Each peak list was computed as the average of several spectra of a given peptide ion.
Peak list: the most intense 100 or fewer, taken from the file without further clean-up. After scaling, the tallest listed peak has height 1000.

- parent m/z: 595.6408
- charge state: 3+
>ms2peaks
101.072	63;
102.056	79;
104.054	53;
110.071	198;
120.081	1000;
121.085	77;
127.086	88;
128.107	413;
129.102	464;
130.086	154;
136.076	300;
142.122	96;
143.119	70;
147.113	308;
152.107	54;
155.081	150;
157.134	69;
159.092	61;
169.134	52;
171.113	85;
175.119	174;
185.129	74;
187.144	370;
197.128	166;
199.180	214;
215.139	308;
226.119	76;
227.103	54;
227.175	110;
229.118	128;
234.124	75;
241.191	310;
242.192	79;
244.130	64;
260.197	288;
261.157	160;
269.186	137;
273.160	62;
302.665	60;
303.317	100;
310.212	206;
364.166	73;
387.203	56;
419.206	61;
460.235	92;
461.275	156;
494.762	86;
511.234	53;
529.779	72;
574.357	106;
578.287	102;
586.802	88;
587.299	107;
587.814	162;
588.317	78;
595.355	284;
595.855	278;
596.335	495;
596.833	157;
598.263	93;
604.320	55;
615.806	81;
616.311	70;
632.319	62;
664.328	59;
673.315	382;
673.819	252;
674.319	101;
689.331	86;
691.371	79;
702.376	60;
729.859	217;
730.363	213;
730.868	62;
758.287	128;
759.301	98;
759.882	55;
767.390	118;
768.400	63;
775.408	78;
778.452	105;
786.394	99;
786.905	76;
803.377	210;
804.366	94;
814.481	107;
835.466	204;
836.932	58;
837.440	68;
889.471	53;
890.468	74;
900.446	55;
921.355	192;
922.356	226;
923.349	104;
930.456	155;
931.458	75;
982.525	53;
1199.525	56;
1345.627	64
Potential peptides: {"FRN[Deamidated]NVGNFGGFLSINK": 0.85, "FRNN[Deamidated]VGNFGGFLSINK": 0.15}
The fragments leave the site open.
Elemental formula: C81H121N23O23
Theoretical neutral mass: 1783.9006 Da
Intensity explained: 24%
Stretches of unproven order: F1-N3, N4-V5, G10-F11, S13-I14
Explained peaks, taking the likeliest candidate:
* 120.081 = immonium F
* 129.102 = y1-H2O
* 147.113 = y1
* 803.377 = b7
* 835.466 = y8
* 261.157 = y2
* 461.275 = y4
* 130.086 = y1-NH3
* 574.357 = y5
* 778.452 = y7
* 689.331 = b6
* 121.085 = immonium F M+1
* 244.130 = y2-NH3
* 632.319 = b5
* 419.206 = b3
* 604.320 = a5
* 982.525 = y9

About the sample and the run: Source species: Escherichia coli. Fragmentation was carried out by HCD.